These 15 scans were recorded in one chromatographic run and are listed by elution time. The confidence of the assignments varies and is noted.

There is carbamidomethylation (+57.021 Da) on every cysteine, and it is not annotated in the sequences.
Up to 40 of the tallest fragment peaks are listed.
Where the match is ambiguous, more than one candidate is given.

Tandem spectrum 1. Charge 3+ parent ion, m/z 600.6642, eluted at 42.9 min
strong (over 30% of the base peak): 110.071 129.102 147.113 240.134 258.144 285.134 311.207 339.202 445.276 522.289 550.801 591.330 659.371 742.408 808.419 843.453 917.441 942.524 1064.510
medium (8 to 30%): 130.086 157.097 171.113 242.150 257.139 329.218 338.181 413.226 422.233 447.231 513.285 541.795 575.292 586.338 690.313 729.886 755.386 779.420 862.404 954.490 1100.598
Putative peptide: IGAVKEREEVIGNQTR picked at isotope +1 (strong)
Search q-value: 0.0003
Identified fragments: {"y5": 575.292, "y12++": 729.886, "y13++": 779.420, "y15++": 843.453, "b2": 171.113, "b3": 242.150}

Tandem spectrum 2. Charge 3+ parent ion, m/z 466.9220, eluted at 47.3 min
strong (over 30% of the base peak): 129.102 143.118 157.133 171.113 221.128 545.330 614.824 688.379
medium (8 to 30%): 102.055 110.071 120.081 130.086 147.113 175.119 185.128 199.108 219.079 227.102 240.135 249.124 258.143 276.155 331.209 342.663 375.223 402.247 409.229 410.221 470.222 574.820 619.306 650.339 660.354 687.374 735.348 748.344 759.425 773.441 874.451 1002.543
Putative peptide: VAPEKDVN(+0.98)GLVEK (very strong)
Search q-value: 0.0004
Identified fragments: {"y1": 147.113, "y2": 276.155, "y3": 375.223, "y5": 545.330, "y6": 660.354, "y7": 759.425, "y8": 874.451, "y9": 1002.543, "y11++": 614.824, "y11+++": 410.221, "y12++": 650.339, "b2": 171.113, "y1-H2O": 129.102, "y1-NH3": 130.086, "y2-H2O": 258.143, "a2": 143.118, "int(PE-CO)": 199.108, "int(PE)": 227.102, "int(PEKD)": 470.222, "immonium E": 102.055}

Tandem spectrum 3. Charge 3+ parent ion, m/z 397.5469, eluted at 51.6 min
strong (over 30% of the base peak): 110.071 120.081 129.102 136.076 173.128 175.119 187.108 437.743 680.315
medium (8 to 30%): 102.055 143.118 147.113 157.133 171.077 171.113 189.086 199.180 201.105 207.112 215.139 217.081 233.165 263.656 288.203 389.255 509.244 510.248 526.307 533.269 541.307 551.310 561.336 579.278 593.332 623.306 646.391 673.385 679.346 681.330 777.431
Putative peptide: TDVPMETLKR picked at isotope +1 (very strong)
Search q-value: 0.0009
Identified fragments: {"y1": 175.119, "y5": 646.391, "y6": 777.431, "y7++": 437.743, "b2": 217.081, "a2": 189.086, "immonium E": 102.055}

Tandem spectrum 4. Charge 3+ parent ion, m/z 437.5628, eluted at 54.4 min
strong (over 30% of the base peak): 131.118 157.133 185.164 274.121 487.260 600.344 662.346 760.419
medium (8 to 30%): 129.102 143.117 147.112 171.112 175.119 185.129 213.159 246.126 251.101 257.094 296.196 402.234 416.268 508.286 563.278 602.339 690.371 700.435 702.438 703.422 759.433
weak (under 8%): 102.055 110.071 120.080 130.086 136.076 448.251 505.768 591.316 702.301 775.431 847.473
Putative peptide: ALDYM(+15.99)GLKPGTK picked at isotope +1 (strong)
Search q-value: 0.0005
Identified fragments: {"y1": 147.112, "y4": 402.234, "y7": 700.435, "y8": 847.473, "y9++": 505.768, "y10++": 563.278, "b2": 185.129, "y1-H2O": 129.102, "y1-NH3": 130.086, "a2": 157.133, "immonium Y": 136.076}

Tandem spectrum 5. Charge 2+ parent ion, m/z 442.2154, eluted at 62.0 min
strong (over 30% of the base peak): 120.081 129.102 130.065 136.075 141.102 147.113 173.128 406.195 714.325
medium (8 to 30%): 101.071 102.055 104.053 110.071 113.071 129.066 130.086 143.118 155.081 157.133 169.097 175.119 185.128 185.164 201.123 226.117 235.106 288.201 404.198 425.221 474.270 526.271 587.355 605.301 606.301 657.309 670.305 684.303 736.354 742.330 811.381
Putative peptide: APGMTFMK picked at isotope +1 (weak); or APGMTMFK picked at isotope +1 (weak)
Identified fragments for the first candidate: {"y1": 147.113, "y3": 425.221, "y4": 526.271, "y5": 657.309, "y6": 714.325, "y7": 811.381, "y7++": 406.195, "b2": 169.097, "b3": 226.117, "y1-H2O": 129.102, "y1-NH3": 130.086, "a2": 141.102, "int(PG)": 155.081, "immonium M": 104.053, "immonium F": 120.081}

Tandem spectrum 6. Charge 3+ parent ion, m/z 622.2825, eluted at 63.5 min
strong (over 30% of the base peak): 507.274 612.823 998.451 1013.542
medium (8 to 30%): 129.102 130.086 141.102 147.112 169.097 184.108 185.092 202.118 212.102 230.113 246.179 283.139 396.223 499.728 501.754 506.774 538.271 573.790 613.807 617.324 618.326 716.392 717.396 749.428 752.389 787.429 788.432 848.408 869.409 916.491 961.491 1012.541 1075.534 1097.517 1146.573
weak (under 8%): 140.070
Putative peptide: SCDPMHGNTITLNNYK (weak)
Identified fragments: {"y1": 147.112, "y4": 538.271, "y6": 752.389, "y1-H2O": 129.102, "y1-NH3": 130.086}

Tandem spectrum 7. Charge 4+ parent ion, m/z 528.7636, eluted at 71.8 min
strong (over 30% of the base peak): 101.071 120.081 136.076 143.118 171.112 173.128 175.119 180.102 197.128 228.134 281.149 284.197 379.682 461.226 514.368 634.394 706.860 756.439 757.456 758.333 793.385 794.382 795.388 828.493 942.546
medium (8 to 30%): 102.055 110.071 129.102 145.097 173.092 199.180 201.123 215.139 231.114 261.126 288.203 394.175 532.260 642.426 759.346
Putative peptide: IGLLMGGLHESSSAPEAPHAH picked at isotope +1 (strong)
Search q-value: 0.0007
Identified fragments: {"y4": 461.226, "y4++": 231.114, "y5": 532.260, "y7++": 379.682, "b2": 171.112, "b3": 284.197, "a2": 143.118, "immonium E": 102.055, "immonium H": 110.071}

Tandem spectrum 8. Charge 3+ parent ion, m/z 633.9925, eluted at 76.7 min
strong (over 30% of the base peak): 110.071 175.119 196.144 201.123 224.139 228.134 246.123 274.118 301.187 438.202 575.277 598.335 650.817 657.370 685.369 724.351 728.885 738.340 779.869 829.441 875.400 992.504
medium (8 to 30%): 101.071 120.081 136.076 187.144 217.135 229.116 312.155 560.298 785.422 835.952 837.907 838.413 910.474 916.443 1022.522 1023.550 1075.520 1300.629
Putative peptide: KLLDEDAMPASAPGAGLSR picked at isotope +1 (weak)
Identified fragments: {"y1": 175.119, "y7": 657.370, "y14": 1300.629, "y14++": 650.817, "b8": 916.443}

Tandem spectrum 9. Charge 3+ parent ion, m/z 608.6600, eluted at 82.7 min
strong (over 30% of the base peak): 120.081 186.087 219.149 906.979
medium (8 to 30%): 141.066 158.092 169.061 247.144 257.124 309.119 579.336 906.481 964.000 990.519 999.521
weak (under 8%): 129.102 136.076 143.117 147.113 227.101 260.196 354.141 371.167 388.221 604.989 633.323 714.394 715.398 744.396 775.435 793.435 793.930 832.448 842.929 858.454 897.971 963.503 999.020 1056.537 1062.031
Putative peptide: FDKEIVTGTGPEFIAAK picked at isotope +1 (moderate)
Identified fragments: {"y1": 147.113, "y7": 775.435, "y7++": 388.221, "y8": 832.448, "y10": 990.519, "b5": 633.323, "y1-H2O": 129.102, "immonium F": 120.081}

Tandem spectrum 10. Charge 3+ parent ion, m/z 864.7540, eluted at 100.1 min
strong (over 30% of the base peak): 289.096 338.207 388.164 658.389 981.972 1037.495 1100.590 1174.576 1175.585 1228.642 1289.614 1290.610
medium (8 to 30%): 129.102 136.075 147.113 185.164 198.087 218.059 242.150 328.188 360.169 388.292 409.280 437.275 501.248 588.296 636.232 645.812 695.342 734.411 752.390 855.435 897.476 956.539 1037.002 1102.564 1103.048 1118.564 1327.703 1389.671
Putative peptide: GCAVLQPYDMEVGAGTFHPATTLR picked at isotope +1 (strong)
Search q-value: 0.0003
Identified fragments: {"y6": 658.389, "y10": 1100.590, "y12": 1228.642, "y13": 1327.703, "y18++": 981.972, "b2": 218.059, "b3": 289.096, "b4": 388.164, "b5": 501.248, "y19-H2O++": 1037.002, "y19-NH3++": 1037.495, "a4": 360.169, "int(PYDME)": 636.232, "immonium Y": 136.075}

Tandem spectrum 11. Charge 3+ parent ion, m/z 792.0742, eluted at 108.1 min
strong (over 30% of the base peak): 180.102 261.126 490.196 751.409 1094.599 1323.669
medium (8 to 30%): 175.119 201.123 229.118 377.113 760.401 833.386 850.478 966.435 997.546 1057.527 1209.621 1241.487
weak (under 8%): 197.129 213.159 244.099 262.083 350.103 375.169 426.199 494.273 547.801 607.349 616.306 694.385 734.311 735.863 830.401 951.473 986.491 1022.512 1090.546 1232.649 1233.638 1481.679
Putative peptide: LSM(+15.99)LAFKIMNDPFVGSLTFAR (weak); or LSMLAFKIM(+15.99)NDPFVGSLTFAR (weak)
Identified fragments for the first candidate: {"y1": 175.119, "y4": 494.273, "y6": 694.385, "y7": 751.409, "y8": 850.478, "y9": 997.546, "y10": 1094.599, "y10++": 547.801, "y11": 1209.621, "y12": 1323.669, "b2": 201.123, "int(M(+15.99)L)": 261.126}

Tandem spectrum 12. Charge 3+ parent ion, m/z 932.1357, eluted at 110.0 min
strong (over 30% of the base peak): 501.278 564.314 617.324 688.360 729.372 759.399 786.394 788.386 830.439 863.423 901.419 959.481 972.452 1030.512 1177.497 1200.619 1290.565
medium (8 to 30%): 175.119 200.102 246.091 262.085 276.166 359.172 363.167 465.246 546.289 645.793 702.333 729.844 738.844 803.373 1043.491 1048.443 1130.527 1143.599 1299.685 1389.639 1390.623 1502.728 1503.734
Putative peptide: HVEVVPSDPASSSTTVGIAEAAAAEIER picked at isotope +1 (very strong)
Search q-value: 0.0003
Identified fragments: {"y1": 175.119, "y4": 546.289, "y5": 617.324, "y6": 688.360, "y7": 759.399, "y8": 830.439, "y9": 959.481, "y10": 1030.512, "y11": 1143.599, "y12": 1200.619, "y13": 1299.685, "b4": 465.246, "b5": 564.314, "b8": 863.423, "y16-NH3++": 786.394, "b15-H2O++": 738.844, "b16-H2O++": 788.386}

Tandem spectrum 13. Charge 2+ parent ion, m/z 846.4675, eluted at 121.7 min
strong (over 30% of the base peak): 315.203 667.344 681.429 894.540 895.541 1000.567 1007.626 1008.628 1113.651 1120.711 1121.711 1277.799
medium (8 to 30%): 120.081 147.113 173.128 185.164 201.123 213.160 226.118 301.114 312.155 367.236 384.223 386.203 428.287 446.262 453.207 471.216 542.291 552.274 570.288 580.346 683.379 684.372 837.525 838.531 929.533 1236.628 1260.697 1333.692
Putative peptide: LSETFIAQELLGLEK picked at isotope +1 (very strong)
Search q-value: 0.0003
Identified fragments: {"y1": 147.113, "y4": 446.262, "y8": 929.533, "y9": 1000.567, "y10": 1113.651, "b2": 201.123, "b3-H2O": 312.155, "a2": 173.128, "immonium F": 120.081}

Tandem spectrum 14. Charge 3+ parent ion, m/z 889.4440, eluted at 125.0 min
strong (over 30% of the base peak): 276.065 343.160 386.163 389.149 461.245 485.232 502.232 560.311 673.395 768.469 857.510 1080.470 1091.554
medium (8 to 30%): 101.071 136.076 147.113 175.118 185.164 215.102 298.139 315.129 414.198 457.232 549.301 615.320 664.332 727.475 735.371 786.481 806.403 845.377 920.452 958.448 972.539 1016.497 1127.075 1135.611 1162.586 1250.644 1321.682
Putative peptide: VDQAAPIATVDELADYDAIIVGAGTR plus a sodium ion in place of a proton (+21.982 Da), site not determined (strong)
Identified fragments: {"y1": 175.118, "y5": 461.245, "y6": 560.311, "y7": 673.395, "y8": 786.481, "y9": 857.510, "y10": 972.539, "y11": 1135.611, "y12": 1250.644, "y13": 1321.682, "y21++": 1091.554, "y22++": 1127.075, "y23++": 1162.586, "b2": 215.102, "b3": 343.160, "b4": 414.198, "b5": 485.232, "y8-H2O": 768.469, "int(DQA)": 315.129, "int(DQAA)": 386.163, "immonium Q": 101.071, "immonium Y": 136.076}

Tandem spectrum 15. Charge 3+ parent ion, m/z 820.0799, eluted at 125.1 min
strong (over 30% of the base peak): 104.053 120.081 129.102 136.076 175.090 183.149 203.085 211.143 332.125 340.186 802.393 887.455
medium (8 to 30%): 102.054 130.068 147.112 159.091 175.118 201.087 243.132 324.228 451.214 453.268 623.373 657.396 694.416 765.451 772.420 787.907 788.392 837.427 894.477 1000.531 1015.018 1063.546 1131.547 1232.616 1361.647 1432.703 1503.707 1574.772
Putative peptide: MAEPLEIVAAAETMLDDGDKPLK picked at isotope +1 (very strong)
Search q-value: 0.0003; Source protein: Coenzyme A biosynthesis bifunctional protein CoaBC (coaBC, Q1MMF4); Location: 167-189
Identified fragments: {"y1": 147.112, "y6": 657.396, "y7": 772.420, "y8": 887.455, "y9": 1000.531, "y11": 1232.616, "y12": 1361.647, "y13": 1432.703, "y14": 1503.707, "y15": 1574.772, "y16++": 837.427, "y19++": 1015.018, "y20++": 1063.546, "b2": 203.085, "b3": 332.125, "y1-H2O": 129.102, "a2": 175.090, "int(PL-CO)": 183.149, "int(AE)": 201.087, "int(PL)": 211.143, "int(LE)": 243.132, "int(EPL)": 340.186, "int(PLEI)": 453.268, "int(PLEIVA)": 623.373, "immonium E": 102.054, "immonium M": 104.053}

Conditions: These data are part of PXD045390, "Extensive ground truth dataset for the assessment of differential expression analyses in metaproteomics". Protein cleavage by trypsin. MS instrument: Orbitrap Exploris 480 | fragmentation: HCD.